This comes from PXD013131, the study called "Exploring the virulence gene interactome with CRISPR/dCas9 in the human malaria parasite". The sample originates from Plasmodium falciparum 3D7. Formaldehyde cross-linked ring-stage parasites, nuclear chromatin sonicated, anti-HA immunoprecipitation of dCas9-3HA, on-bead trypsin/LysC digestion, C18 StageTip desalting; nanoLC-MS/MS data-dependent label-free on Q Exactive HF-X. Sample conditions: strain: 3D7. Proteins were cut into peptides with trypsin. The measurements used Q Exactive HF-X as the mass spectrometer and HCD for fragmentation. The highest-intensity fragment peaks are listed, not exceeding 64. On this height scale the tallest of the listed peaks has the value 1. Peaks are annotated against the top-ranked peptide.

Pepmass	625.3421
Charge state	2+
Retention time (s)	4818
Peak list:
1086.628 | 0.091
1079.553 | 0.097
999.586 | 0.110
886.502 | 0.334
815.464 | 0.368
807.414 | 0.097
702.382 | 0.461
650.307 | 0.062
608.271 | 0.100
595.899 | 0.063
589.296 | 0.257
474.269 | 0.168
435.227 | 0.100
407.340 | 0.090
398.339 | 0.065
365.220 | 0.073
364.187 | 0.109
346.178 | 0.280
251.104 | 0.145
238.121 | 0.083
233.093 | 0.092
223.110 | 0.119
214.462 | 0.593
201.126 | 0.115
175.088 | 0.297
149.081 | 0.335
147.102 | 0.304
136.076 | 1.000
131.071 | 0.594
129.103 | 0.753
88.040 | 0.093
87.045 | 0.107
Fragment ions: {"136.076": "Imm-Y", "702.382": "y6", "815.464": "y7", "886.502": "y8", "346.178": "b3-H2O", "589.296": "y5", "474.269": "y4", "251.104": "b2", "223.110": "a2", "201.126": "int. SL", "999.586": "y9", "364.187": "b3", "435.227": "b4", "88.040": "Imm-D", "233.093": "b2-H2O", "1086.628": "y10"}
Proposed peptides:
- YSLAILDELGR	secure
PTMs: none
Molecular formula: C56H92N14O18
Mass error: -1.4 ppm
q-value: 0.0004
Protein match: DNA mismatch repair protein (PF3D7_0505500, Q8I447)
Position in protein: 1198-1208
Protein's organism: Plasmodium falciparum
Residues whose order the peaks leave open: E8-R11